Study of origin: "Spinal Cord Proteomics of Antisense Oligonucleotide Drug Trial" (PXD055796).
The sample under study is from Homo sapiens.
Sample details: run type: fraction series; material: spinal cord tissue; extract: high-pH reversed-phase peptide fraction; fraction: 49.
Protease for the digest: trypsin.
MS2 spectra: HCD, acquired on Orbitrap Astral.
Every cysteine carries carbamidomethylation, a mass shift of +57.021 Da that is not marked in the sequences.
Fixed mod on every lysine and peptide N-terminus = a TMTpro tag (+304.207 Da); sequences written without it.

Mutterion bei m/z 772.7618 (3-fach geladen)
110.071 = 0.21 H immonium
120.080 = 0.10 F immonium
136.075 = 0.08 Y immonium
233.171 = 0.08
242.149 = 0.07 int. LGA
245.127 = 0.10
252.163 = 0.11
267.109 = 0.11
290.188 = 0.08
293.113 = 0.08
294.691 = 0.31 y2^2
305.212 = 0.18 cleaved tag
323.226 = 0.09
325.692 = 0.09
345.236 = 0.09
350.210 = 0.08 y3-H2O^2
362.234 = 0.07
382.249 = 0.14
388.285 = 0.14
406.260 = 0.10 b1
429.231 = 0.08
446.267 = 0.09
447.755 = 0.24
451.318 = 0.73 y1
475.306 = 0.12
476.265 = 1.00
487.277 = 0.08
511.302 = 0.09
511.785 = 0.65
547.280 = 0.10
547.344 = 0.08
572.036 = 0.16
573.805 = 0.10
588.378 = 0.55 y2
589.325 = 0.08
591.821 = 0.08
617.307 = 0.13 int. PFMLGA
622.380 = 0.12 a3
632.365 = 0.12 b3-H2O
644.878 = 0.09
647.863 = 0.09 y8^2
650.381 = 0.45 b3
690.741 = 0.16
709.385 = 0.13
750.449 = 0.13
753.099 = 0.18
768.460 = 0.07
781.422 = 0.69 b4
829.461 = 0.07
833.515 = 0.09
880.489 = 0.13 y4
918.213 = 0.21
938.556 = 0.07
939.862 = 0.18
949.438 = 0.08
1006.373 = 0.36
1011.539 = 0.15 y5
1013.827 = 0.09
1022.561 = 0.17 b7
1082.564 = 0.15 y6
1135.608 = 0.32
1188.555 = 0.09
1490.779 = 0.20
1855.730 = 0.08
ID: TPFMLGALVAMYEHK, 99%
Modified residues: only the fixed ones | Mass error: -1.4 ppm | Intensity explained: 41% | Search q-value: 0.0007 | From protein: Glucose-6-phosphate isomerase (GPI, P06744) | Protein positions: 483-497 | Species: Homo sapiens | Specificity: one end was not made by the enzyme | Order taken from the database: P2-F3, L5-A7, L8-V9, Y12-E13